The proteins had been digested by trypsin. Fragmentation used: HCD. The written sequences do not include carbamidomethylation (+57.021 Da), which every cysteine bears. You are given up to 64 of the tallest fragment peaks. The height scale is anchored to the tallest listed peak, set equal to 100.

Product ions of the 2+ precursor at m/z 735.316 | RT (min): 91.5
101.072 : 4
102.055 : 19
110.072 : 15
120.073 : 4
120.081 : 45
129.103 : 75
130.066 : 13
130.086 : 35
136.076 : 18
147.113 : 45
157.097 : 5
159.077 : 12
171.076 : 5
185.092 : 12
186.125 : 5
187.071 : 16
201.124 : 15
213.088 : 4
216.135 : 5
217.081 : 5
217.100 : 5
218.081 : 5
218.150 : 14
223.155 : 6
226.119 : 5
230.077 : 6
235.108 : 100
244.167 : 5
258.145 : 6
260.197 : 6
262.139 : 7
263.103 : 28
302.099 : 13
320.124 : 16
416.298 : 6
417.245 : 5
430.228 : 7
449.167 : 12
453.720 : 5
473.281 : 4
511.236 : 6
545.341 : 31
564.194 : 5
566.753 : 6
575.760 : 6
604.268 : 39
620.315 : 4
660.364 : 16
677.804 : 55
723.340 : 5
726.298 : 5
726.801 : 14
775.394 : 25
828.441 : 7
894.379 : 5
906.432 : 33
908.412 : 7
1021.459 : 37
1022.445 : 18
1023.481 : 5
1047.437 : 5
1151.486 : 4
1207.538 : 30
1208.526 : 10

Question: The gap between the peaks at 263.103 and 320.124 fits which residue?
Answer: The spacing comes out at 57.021. That corresponds to glycine (G), residue mass 57.021.

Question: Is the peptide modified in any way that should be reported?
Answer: Yes, it carries deamidation on N1.

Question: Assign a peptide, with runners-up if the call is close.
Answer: N(+0.98)FGEDMDDERLK
Certainty: very high

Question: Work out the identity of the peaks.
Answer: 102.06 immonium E | 120.08 immonium F | 129.10 y1-H2O | 130.09 y1-NH3 | 147.11 y1 | 159.08 internal GE-CO | 187.07 internal GE | 235.11 a2 | 260.20 y2 | 263.10 b2 | 302.10 internal GED | 320.12 b3 | 416.30 y3 | 449.17 b4 | 453.72 y7++ | 511.24 y8++ | 545.34 y4 | 564.19 b5 | 566.75 y9-H2O++ | 575.76 y9++ | 604.27 y10++ | 660.36 y5 | 677.80 y11++ | 726.30 precursor-H2O++ | 726.80 precursor-NH3++ | 775.39 y6 | 906.43 y7 | 1021.46 y8 | 1207.54 y10

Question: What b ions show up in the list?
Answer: b2, b3, b4 and b5.